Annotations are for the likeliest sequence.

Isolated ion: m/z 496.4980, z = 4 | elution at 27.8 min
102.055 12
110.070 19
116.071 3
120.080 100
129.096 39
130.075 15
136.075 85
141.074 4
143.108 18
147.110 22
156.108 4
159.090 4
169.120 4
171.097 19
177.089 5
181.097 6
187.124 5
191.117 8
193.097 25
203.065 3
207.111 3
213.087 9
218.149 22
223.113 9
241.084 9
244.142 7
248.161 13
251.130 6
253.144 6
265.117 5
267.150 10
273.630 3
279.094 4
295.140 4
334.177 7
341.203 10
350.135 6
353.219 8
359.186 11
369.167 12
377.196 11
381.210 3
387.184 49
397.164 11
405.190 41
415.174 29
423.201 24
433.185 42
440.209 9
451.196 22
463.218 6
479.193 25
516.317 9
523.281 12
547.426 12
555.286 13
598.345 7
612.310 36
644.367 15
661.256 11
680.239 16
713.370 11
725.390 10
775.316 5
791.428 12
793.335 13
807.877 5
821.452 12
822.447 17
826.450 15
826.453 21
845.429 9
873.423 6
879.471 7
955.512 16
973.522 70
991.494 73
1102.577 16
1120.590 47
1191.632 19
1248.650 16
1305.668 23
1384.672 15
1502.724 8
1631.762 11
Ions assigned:
m/z 120.080: immonium F
m/z 136.075: immonium Y
m/z 973.522: y8
m/z 1120.590: y9
m/z 423.201: internal GAFF
m/z 1305.668: y12
m/z 826.453: y7
m/z 1191.632: y10
m/z 110.070: immonium H
m/z 1102.577: y9-H2O
m/z 955.512: y8-H2O
m/z 1248.650: y11
m/z 248.161: y2
m/z 102.055: immonium E
m/z 713.370: y6
m/z 598.345: y5
m/z 334.177: b3
m/z 350.135: internal GYE
m/z 463.218: b4
m/z 116.071: y2-NH3++
First choice: LGYETNGGAFFLDRGHTK [0.99]
Modified residues: none | Monoisotopic mass: 1981.9646 Da | Mass error: -0.9 ppm | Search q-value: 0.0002 | Measured neutral mass: 1981.963 Da

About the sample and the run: The proteins had been digested by trypsin.